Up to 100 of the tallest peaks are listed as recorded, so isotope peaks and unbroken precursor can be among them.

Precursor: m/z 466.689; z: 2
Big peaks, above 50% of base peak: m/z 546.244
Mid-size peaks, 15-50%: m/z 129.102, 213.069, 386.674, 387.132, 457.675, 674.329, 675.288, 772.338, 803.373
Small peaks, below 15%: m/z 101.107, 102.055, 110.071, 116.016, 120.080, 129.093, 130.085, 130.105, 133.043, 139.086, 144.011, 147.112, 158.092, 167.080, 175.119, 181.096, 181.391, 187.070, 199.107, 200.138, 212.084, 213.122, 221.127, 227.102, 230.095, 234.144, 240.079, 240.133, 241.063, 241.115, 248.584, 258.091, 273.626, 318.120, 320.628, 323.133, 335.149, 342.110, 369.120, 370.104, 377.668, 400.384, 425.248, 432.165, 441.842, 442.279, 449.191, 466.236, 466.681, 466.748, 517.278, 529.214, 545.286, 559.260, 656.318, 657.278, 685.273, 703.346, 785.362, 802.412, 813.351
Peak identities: y4 546.244; y5 675.288; y6 772.338; b3 387.132; y6²⁺ 386.674; a1 133.043; y5-H2O 657.278; PE-CO internal 199.107; y1 175.119; PE internal 227.102; b2 258.091; y4²⁺ 273.626; y4-NH3 529.214; y3 449.191; y6-H2O²⁺ 377.668; y3-NH3 432.165; b2-H2O 240.079; a2 230.095; y2 335.149; E immonium 102.055; y2-NH3 318.120; b3-H2O 369.120; y1-NH3 158.092
Assignment: C(+57.02)PEPNC(+57.02)R 0.99
Formula: C35H57N13O13S2; Matched intensity: 58%; Bond coverage: 6 of 6; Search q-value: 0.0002; Residues the ladder does not order: none

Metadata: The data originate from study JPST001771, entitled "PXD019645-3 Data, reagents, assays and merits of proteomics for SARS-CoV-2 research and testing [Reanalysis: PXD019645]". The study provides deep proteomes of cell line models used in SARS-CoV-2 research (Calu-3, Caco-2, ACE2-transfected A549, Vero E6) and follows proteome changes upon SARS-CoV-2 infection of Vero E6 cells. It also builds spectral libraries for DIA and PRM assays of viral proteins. Conditions of this sample: material: cells. Peptides were generated by digestion with trypsin. MS used: Orbitrap Fusion Lumos.